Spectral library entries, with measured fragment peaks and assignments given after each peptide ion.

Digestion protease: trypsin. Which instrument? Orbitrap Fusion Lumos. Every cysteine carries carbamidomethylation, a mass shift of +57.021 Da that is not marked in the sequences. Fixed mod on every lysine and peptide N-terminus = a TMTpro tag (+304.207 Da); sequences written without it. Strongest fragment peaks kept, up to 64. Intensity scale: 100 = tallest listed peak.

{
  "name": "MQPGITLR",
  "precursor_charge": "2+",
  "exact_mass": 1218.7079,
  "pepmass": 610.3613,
  "msms": {"175.119": [12, "y1"], "215.138": 2, "226.821": 10, "230.170": 2, "233.181": 2, "268.165": [2, "PGI internal"], "271.176": [3, "y2-NH3"], "282.660": 2, "285.009": 2, "288.203": [2, "y2"], "299.061": 2, "305.213": [3, "whole tag"], "331.187": 2, "351.202": 6, "355.069": 9, "359.696": 2, "369.211": [3, "PGIT internal"], "372.223": [4, "y3-NH3"], "389.250": [2, "y3"], "408.260": [4, "a1"], "415.036": 1, "436.255": [11, "b1"], "453.281": 1, "462.235": 1, "464.285": 2, "466.762": 3, "482.297": [2, "PGITL internal"], "499.322": 1, "500.303": 1, "536.318": [2, "a2"], "564.313": [23, "b2"], "588.346": 4, "596.377": 3, "601.356": [2, "prec-H2O^2"], "601.848": [1, "prec-NH3^2"], "621.368": 1, "639.380": [8, "y6-NH3"], "656.407": [17, "y6"], "718.387": [13, "b4"], "749.427": 1, "766.456": [1, "y7-H2O"], "767.440": [2, "y7-NH3"], "784.465": [7, "y7"], "803.475": [5, "a5"], "831.470": [7, "b5"], "884.468": 1, "888.492": 1, "914.506": [3, "b6-H2O"], "915.504": [3, "b6-H2O 13C"], "932.518": [4, "b6"], "969.512": 2, "987.542": 8, "990.550": 4, "1041.553": 12, "1058.576": 100, "1062.584": 23, "1064.595": 59, "1086.574": 7, "1093.592": 7}
}
Assignment confidence: 99%

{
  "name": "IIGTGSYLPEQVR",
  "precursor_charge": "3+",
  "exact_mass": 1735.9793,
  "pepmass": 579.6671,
  "msms": {"136.075": [29, "immonium Y"], "175.119": [6, "y1"], "223.108": 2, "226.811": 3, "226.826": 11, "227.103": [3, "PE internal"], "228.098": 1, "230.170": 3, "249.160": 2, "270.108": 3, "274.188": [2, "y2"], "288.204": 2, "305.214": [5, "whole tag"], "314.674": [16, "y5^2"], "322.224": 4, "331.233": 3, "336.224": 4, "355.160": [11, "PEQ internal"], "364.735": 5, "376.253": 4, "390.304": [7, "a1"], "399.245": 10, "402.245": [9, "y3"], "408.249": 4, "417.296": 2, "418.298": [27, "b1"], "451.320": 11, "454.229": [2, "PEQV internal"], "475.324": 3, "475.785": 2, "508.297": 9, "531.288": [8, "y4"], "531.382": [17, "b2"], "561.370": 4, "562.351": 10, "564.407": 3, "588.404": [19, "b3"], "600.344": 2, "607.868": 2, "611.312": [7, "y5-NH3"], "618.355": 2, "628.340": [100, "y5"], "661.460": [4, "a4"], "664.429": 2, "689.453": [7, "b4"], "701.489": 2, "741.423": [19, "y6"], "745.479": 2, "746.473": [10, "b5"], "771.908": 3, "797.487": 3, "805.511": [3, "a6"], "814.494": 2, "815.494": [29, "b6-H2O"], "832.505": 2, "833.504": [21, "b6"], "882.431": 2, "904.487": [9, "y7"], "950.569": 2, "968.577": [3, "a7"], "978.557": [5, "b7-H2O"], "991.526": [3, "y8"], "996.569": [9, "b7"], "1048.547": [3, "y9"]}
}
Assignment confidence: 99%

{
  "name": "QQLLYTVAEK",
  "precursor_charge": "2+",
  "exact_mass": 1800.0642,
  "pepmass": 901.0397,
  "msms": {"226.817": 19, "226.833": 6, "230.170": 6, "233.181": 4, "305.215": [7, "whole tag"], "358.176": 3, "406.263": 3, "433.256": 5, "433.272": [6, "b1"], "434.257": 31, "450.318": 5, "451.321": [23, "y1"], "493.243": 3, "505.330": 8, "521.237": 6, "532.323": 13, "533.326": 61, "550.390": 9, "561.332": [4, "b2"], "575.350": 6, "578.830": 5, "579.330": 22, "580.363": [3, "y2"], "608.270": 6, "618.414": 10, "637.421": 14, "645.408": 16, "646.411": 77, "651.399": [5, "y3"], "674.417": [16, "b3"], "679.347": 4, "689.327": 4, "707.340": 6, "743.462": 3, "787.501": [20, "b4"], "799.482": 2, "800.485": 9, "851.516": [4, "y5"], "853.448": 3, "858.537": 15, "893.026": 3, "925.481": 5, "951.571": 4, "963.551": 7, "996.515": 15, "1000.522": 8, "1002.543": 3, "1003.570": 2, "1014.578": [3, "y6"], "1015.588": 4, "1052.619": 2, "1059.603": 4, "1060.596": 14, "1139.646": 3, "1156.649": 19, "1157.653": 100, "1270.720": 7, "1271.201": 7, "1352.751": 2, "1640.936": 8, "1641.927": 14, "1644.941": 6, "1645.934": 7, "1647.950": 5}
}
Assignment confidence: 99%

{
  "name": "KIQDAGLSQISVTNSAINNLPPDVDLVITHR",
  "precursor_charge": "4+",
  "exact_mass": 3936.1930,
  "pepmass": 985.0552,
  "msms": {"216.097": [4, "SQ internal"], "226.821": 33, "229.092": [6, "NN internal"], "285.118": 6, "310.139": [3, "PPD internal"], "342.178": [6, "INN internal"], "381.212": 3, "413.224": [6, "y3"], "445.949": 4, "451.317": 3, "474.625": 4, "489.832": [2, "b3^2"], "524.234": [5, "PPDVD internal"], "526.306": [6, "y4"], "547.346": [15, "b4^2"], "555.006": 4, "578.011": 10, "582.819": [6, "y10^2"], "582.866": [7, "b5^2"], "584.017": 4, "584.352": 5, "611.035": 9, "611.375": [15, "b6^2"], "625.375": [5, "y5"], "631.346": [66, "y11^2"], "650.720": 8, "667.917": [23, "b7^2"], "711.435": [14, "b8^2"], "712.074": 8, "717.744": 12, "735.755": 6, "738.459": [16, "y6"], "766.455": [13, "b9-H2O^2"], "775.462": [45, "b9^2"], "832.002": [47, "b10^2"], "853.486": [6, "y7"], "866.515": [28, "b11-H2O^2"], "875.521": [24, "b11^2"], "892.839": 6, "916.048": [30, "b12-H2O^2"], "925.053": [13, "b12^2"], "952.556": [11, "y8"], "967.076": 5, "975.578": [12, "b13^2"], "1023.598": [4, "b14-H2O^2"], "1032.601": [7, "b14^2"], "1067.107": [4, "b15-H2O^2"], "1067.588": [9, "y9"], "1076.118": [7, "b15^2"], "1093.692": [4, "b4"], "1102.631": [7, "b16-H2O^2"], "1111.633": [8, "b16^2"], "1164.623": [18, "y10"], "1168.181": [3, "b17^2"], "1243.672": [3, "y11-H2O"], "1244.661": [4, "y11-NH3"], "1261.686": [100, "y11"], "1334.834": [4, "b7"], "1335.817": 3, "1374.771": [5, "y12"], "1488.813": [3, "y13"], "1602.858": [5, "y14"], "1663.002": [3, "b10"], "2981.373": 7}
}
Assignment confidence: 99%